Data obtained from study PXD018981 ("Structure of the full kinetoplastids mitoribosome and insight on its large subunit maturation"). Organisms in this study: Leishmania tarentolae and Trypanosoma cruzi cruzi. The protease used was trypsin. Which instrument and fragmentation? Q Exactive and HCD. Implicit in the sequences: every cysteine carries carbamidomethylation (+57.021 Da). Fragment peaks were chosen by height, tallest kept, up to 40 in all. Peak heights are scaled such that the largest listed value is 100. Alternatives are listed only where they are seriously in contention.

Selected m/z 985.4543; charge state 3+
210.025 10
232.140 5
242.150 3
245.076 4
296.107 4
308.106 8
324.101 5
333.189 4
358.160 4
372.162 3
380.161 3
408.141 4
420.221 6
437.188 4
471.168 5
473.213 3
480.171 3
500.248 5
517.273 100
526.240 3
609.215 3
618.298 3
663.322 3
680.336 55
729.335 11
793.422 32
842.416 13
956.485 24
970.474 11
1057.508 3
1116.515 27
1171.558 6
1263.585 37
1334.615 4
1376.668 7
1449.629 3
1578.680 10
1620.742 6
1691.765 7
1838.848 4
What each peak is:
ion	m/z
y2	232.140
y3	333.189
y4	420.221
y5	517.273
y6	680.336
y7	793.422
y8	956.485
y9	1116.515
y10	1263.585
y11	1376.668
y13	1620.742
b4	473.213
b7	729.335
b8	842.416
b9	970.474
b10	1057.508
b11	1171.558
b12	1334.615
b13	1449.629
b14	1578.680
b15	1691.765
b16	1838.848
y5-NH3	500.248
b5-H2O	526.240
int(QI)	242.150
int(DE)	245.076
int(CY-CO)	296.107
int(FC)	308.106
int(CY)	324.101
int(DEI)	358.160
int(YDE)	408.141
int(CYL)	437.188
int(FCY)	471.168
int(SNYD)	480.171
Top hit: AYHTAGQIQSNYDEIFCYLYPSTGR
How sure: firm
Close rivals: -
Modified residues: only the fixed ones | Formula: C132H188N34O42S | Intensity explained: 95% | Bonds covered: 18 of 24 | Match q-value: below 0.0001 | Taxon: Leishmania tarentolae | Measured neutral mass: 2953.341 Da | Residues the ladder does not order: A1-T4, A5-Q7, G24-R25